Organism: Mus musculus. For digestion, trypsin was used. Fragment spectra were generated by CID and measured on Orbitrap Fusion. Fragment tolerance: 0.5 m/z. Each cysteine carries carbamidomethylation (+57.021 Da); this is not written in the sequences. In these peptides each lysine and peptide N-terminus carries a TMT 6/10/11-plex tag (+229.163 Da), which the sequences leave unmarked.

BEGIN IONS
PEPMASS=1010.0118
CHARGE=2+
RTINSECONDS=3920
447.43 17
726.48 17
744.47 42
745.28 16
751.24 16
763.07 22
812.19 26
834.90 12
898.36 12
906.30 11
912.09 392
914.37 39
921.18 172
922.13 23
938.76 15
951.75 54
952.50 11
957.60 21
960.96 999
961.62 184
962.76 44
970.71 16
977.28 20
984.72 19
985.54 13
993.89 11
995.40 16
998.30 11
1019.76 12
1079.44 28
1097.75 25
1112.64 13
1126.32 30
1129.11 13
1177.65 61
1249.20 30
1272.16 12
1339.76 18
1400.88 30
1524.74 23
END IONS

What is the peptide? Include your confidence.
S[Phospho]PGEAKS[Phospho]PAEAK, almost certain, 99%

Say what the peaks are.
[(744.47, "y5+"), (745.28, "y5+ M+1"), (763.07, "y11-H3PO4++"), (812.19, "y11++"), (960.96, "precursor-H3PO4++"), (1177.65, "b7-H3PO4+"), (1524.74, "y11-H3PO4+")]

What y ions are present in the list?
y5 and y11.